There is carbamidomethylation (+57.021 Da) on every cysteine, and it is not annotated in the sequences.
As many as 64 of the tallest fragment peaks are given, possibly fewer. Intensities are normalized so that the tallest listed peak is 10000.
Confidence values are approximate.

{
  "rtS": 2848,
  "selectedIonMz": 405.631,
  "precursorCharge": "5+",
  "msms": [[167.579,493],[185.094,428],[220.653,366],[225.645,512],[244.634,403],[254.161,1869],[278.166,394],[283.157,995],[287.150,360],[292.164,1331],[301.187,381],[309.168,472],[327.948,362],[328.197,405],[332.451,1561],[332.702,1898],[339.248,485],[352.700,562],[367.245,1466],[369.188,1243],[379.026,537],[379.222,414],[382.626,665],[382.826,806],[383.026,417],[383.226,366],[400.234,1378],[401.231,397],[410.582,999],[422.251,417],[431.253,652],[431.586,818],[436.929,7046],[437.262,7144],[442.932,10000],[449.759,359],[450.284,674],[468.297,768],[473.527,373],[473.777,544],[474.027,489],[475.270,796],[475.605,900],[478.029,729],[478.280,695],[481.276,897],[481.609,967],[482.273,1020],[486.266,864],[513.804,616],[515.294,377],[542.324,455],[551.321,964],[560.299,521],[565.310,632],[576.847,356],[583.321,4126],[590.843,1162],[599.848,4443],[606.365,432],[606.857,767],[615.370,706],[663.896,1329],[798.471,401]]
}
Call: DPRLTDPFRPMLRKPGK, probability 90%
Molecular formula: C90H150N28O23S
Calculated mass: 2023.1149 Da
Intensity explained: 42%
From protein: Autism susceptibility gene 2 protein (AUTS2, Q8WXX7)
Location: 632-648
Species: Homo sapiens
Residues whose order the peaks leave open: P2-R3, F8-K14, P15-K17
Annotation:
- 185.094: a2
- 283.157: b5-H2O++
- 292.164: b5++
- 301.187: y3
- 367.245: int PRL
- 369.188: b3
- 382.626: y16^5
- 382.826: y16^5 isotope
- 383.026: y16^5 2nd isotope
- 383.226: y16^5 3rd isotope
- 401.231: int PFR
- 410.582: y10+++
- 442.932: y11+++
- 468.297: int PRLT
- 481.276: y12+++
- 481.609: y12+++ isotope
- 482.273: b4
- 486.266: int RLTD
- 565.310: b5-H2O
- 583.321: b5
- 606.857: y10-NH3++
- 615.370: y10++
- 663.896: y11++

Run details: organism=Homo sapiens. Conditions of this sample: strain: U2OS; extract: His10-SUMO-2 conjugate purification (denaturing). enzyme=trypsin. Tandem mass spectra were obtained by HCD.